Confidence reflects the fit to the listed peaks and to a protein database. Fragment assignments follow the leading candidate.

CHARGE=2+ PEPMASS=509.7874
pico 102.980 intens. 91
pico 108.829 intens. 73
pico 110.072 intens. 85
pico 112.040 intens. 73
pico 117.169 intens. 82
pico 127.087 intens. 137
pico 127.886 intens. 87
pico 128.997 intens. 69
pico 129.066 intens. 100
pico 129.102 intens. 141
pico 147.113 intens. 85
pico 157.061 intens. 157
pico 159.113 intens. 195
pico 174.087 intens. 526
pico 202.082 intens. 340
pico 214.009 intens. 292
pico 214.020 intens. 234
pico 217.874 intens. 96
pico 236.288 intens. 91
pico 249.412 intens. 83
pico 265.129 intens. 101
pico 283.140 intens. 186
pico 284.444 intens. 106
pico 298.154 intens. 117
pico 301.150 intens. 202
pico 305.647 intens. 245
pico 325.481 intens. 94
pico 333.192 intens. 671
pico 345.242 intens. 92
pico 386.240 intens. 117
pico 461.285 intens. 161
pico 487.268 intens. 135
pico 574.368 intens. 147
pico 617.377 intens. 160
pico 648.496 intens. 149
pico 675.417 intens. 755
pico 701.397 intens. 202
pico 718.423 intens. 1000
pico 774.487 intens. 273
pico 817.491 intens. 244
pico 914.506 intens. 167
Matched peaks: 147.113 (y1), 333.192 (y2), 617.377 (y4), 718.423 (y5), 817.491 (y6), 202.082 (b2), 301.150 (b3), 129.102 (y1-H2O), 487.268 (y3-NH3), 701.397 (y5-NH3), 283.140 (b3-H2O), 174.087 (a2), 386.240 (TLK[Carbamyl] internal)
First choice: NSVTLK[Carbamyl]WK (more likely than not)

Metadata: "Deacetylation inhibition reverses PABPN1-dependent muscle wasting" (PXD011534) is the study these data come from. organism=Mus musculus. Digest: trypsin. Mass spectrometer: Q Exactive.